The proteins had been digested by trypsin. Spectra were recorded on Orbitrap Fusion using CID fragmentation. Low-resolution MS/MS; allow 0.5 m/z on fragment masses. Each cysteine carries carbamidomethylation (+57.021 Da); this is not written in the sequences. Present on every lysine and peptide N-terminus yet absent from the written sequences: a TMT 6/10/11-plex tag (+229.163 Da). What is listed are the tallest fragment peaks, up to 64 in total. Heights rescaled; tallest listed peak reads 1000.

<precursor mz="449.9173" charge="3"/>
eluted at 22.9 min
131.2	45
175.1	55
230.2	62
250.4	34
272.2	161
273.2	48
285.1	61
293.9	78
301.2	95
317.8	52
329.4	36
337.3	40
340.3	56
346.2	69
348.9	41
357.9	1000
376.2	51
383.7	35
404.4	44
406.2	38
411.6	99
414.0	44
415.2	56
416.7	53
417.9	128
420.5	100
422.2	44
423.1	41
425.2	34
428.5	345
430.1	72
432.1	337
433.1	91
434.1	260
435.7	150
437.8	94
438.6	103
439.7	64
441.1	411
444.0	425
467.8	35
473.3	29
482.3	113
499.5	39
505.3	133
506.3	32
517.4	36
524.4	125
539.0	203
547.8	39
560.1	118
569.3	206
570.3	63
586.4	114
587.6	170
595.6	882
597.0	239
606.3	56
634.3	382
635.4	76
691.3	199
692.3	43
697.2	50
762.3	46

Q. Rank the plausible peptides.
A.
- AFGEGASARPR	very strong, 99%

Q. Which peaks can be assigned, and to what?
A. y1 = 175.1; y2 = 272.2; y5²⁺ = 293.9; b1 = 301.2; y6²⁺ = 329.4; b5²⁺ = 346.2; y7²⁺ = 357.9; b7²⁺ = 425.2; prec-H2O³⁺ = 444.0; y4-NH3 = 482.3; y4 = 499.5; b3 = 505.3; b3 13C = 506.3; y10²⁺ = 524.4; b9²⁺ = 539.0; y5 = 586.4; b10²⁺ = 587.6; b4 = 634.3; b4 13C = 635.4; b5 = 691.3; b5 13C = 692.3